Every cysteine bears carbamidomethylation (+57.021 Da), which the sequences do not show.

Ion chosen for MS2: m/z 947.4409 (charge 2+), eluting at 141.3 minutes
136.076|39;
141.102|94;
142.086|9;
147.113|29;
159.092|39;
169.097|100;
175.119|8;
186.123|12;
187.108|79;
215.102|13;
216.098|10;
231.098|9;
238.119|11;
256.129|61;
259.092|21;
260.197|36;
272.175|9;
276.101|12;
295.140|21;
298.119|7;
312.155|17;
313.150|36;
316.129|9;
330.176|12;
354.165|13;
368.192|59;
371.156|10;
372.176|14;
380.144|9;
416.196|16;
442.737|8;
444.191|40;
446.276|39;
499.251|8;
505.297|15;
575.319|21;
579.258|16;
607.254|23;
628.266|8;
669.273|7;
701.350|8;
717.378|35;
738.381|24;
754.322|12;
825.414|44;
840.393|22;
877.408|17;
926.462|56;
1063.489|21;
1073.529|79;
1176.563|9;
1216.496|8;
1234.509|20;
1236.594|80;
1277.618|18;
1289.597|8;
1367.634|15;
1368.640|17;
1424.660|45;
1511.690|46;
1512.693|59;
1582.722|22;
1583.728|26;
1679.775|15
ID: DVPASGMYFTSYEWLK - 99%
PTMs: none
Precursor mass error: +0.9 ppm
Explained intensity: 75%
Precursor neutral mass: 1892.867 Da
Fragment assignments: 136.076 imm(Y); 141.102 int(PA-28); 147.113 y1; 159.092 imm(W); 169.097 int(PA); 187.108 a2; 215.102 b2; 216.098 int(ASG); 238.119 int(PAS-18); 256.129 int(PAS); 260.197 y2; 276.101 int(SGM); 298.119 int(EW-18); 312.155 b3; 313.150 int(PASG); 316.129 int(EW); 380.144 int(SYE); 444.191 int(PASGM); 446.276 y3; 575.319 y4; 607.254 int(PASGMY); 738.381 y5; 825.414 y6; 840.393 y14^2+; 926.462 y7; 1073.529 y8; 1236.594 y9; 1367.634 y10; 1368.640 y10 isotope; 1424.660 y11; 1511.690 y12; 1512.693 y12 isotope; 1582.722 y13; 1583.728 y13 isotope; 1679.775 y14

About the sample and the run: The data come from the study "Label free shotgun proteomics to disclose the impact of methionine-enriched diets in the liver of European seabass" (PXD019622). The sample material stems from Dicentrarchus labrax. Experimental condition: material: liver; time: 85 days of feeding. Proteolysis: trypsin. Note that the instrument was Q Exactive.